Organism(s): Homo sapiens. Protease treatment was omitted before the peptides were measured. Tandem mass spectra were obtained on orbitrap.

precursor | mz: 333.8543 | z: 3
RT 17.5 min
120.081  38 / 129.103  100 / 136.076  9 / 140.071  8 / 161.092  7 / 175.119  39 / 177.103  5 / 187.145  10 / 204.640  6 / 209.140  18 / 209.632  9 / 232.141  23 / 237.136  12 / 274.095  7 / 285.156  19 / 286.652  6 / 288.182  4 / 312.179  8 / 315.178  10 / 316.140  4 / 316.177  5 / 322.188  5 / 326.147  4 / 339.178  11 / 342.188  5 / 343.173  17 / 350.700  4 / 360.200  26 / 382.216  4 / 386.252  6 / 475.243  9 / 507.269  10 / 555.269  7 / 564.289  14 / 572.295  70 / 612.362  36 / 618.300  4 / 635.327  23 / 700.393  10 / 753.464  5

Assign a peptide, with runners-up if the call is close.
HVKAGFQGR
Confidence in the match: secure
Alternatives: none

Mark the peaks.
y1 (175.119), y2 (232.141), y3 (360.200), y4 (507.269), y5 (564.289), y6 (635.327), y7++ (382.216), b2 (237.136), y3-H2O (342.188), y3-NH3 (343.173), y6-NH3 (618.300), b4-H2O++ (209.632), a2 (209.140), immonium F (120.081)

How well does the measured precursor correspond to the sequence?
Error +0.1 ppm vs. calculated m/z 333.8543.

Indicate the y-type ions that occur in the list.
y1, y2, y3, y4, y5, y6 and y7.